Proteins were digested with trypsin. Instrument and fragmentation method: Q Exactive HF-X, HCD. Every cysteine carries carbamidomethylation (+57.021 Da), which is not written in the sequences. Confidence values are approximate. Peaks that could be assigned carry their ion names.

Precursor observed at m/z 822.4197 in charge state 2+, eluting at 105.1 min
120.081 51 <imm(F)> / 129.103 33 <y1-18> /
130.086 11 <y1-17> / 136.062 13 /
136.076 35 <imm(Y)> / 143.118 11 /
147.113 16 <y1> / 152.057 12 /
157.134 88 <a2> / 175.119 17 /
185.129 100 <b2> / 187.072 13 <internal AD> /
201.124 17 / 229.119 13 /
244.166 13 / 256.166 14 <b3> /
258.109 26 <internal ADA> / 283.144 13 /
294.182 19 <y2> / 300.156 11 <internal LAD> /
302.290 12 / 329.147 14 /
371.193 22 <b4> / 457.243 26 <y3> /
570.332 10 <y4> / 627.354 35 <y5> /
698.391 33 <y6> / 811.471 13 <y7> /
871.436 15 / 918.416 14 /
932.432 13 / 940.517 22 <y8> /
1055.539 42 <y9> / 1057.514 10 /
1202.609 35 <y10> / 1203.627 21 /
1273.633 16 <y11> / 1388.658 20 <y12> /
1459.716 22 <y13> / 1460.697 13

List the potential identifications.
ALADAFDELAGLYFK (prob. 99%)

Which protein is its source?
Crossover junction endonuclease MUS81-like HHH domain-containing protein (Esi_0073_0048, D7G694), residues 202 to 216.

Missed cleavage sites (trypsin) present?
Missed sites: 0.

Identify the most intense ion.
Peak at m/z 185.129, assigned b2: the first 2 residues (AL), charge 1+.

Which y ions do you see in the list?
y1, y2, y3, y4, y5, y6, y7, y8, y9, y10, y11, y12 and y13.